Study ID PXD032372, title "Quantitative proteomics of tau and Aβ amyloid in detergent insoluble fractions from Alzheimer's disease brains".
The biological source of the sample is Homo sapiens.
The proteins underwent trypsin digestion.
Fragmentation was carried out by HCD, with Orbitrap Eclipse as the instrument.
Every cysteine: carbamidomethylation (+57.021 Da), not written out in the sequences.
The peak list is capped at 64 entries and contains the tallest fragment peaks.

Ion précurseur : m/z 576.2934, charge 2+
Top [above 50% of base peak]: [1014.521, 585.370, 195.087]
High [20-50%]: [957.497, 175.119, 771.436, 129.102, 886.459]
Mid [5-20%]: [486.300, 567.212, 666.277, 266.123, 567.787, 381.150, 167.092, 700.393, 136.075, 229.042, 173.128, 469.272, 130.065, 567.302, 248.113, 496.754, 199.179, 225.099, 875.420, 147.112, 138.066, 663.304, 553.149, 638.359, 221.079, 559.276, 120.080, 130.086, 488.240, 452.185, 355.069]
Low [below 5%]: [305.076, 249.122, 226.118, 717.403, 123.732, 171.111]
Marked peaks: a2 167.09; y1 175.12; b2 195.09; b3-H2O 248.11; b3 266.12; b4 381.15; b5 452.19; y4-NH3 469.27; y4 486.30; b6 567.21; precursor-NH3++ 567.79; y5 585.37; b7 666.28; y6 700.39; y7 771.44; y8 886.46; y9 957.50; y10 1014.52
Peptide call: HGADADVPTLR
Assignment confidence: 99%
Modified residues: none; Share of listed intensity explained: 71%; Bonds covered: 8 of 10; Protein match: Isoform 2 of CUGBP Elav-like family member 5 (CELF5, Q8N6W0-2); Location: 375-385; Neutral mass: 1150.572 Da; Order taken from the database: P8-L10